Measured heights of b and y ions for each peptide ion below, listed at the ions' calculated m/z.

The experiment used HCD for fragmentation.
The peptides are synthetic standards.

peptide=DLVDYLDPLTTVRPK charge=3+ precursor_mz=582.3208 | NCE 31
229.118/71 b2
244.166/6 y2
328.187/8 b3
400.267/8 y3
443.214/5 b4
456.287/46 y8^2+
499.335/6 y4
513.801/15 y9^2+
570.343/9 y10^2+
600.383/18 y5
606.277/9 b5
651.874/15 y11^2+
701.430/40 y6
709.388/22 y12^2+
758.922/15 y13^2+
814.515/11 y7
911.567/100 y8
1026.594/32 y9
1139.678/8 y10

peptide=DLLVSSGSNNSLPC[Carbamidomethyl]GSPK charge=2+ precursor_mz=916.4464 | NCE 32
147.113/2 y1
229.118/61 b2
244.166/14 y2
331.198/3 y3
342.202/56 b3
388.219/4 y4
441.271/8 b4
528.303/2 b5
548.250/3 y5
645.302/100 y6
696.315/2 y14^2+
758.387/10 y7
759.388/4 b8
845.419/8 y8
959.461/6 y9
1073.504/5 y10
1074.506/3 b11
1160.536/7 y11
1217.558/13 y12
1304.590/12 y13
1391.622/35 y14
1490.690/6 y15

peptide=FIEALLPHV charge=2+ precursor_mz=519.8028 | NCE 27
255.145/9 y2
261.160/46 b2
352.198/84 y3
390.202/13 b3
446.269/4 y8^2+
461.239/10 b4
465.282/17 y4
574.324/4 b5
578.366/15 y5
649.403/29 y6
778.446/100 y7
891.530/5 y8

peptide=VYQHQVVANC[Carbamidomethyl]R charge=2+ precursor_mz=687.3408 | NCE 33
175.119/9 y1
263.139/15 b2
335.150/6 y2
391.198/12 b3
449.193/11 y3
492.246/72 y8^2+
520.230/45 y4
528.257/18 b4
556.275/10 y9^2+
619.298/61 y5
637.807/31 y10^2+
656.315/29 b5
718.366/76 y6
755.383/17 b6
846.425/100 y7
854.452/8 b7
925.489/3 b8
983.484/72 y8
1039.532/2 b9
1111.542/18 y9